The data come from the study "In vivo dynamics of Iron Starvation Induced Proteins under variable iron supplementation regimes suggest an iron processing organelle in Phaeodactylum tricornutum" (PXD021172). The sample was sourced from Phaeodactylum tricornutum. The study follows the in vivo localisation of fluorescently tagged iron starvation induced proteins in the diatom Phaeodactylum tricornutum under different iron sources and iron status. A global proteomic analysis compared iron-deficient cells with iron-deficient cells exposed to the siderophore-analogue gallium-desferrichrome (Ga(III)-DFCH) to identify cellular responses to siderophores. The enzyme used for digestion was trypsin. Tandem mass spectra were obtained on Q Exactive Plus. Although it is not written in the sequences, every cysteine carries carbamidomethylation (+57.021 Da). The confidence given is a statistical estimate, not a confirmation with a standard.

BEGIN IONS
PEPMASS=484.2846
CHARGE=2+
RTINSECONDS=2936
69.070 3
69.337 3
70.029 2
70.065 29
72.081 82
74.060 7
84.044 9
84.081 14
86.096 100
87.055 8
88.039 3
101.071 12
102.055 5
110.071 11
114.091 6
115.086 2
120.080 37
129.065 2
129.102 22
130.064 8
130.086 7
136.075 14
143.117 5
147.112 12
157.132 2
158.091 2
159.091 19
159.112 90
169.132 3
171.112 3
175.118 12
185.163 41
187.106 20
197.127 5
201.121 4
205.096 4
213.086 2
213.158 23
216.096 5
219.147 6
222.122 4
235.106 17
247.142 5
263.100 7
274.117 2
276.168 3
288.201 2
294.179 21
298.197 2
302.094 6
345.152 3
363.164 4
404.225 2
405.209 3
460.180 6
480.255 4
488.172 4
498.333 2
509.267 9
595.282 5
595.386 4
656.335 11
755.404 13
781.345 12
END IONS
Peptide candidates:
1. VLVFSQFK	99%
Mods: none
Chemical formula: C48H74N10O11
Monoisotopic mass: 966.5539 Da
Precursor error: +0.8 ppm
Intensity explained: 58%
Bonds covered: 5 of 7
Source protein: Uncharacterized protein (PHATRDRAFT_13093, B7G1F5)
Position in protein: 361-368
Species: Phaeodactylum tricornutum
Neutral mass: 966.555 Da
Stretches of unproven order: V1-L2, S5-Q6
Annotated peaks: 72.081 imm. V; 84.044 imm. Q-NH3; 84.081 imm. K-NH3; 86.096 imm. L/I; 101.071 imm. Q; 120.080 imm. F; 129.102 y1-H2O; 130.086 y1-NH3; 147.112 y1; 185.163 a2; 213.158 b2; 216.096 int. SQ; 219.147 int. VF-CO; 235.106 int. FS; 247.142 int. VF; 276.168 y2-H2O; 294.179 y2; 345.152 int. FSQ-H2O; 363.164 int. FSQ; 404.225 y3-H2O; 405.209 y3-NH3; 509.267 y4; 656.335 y5; 755.404 y6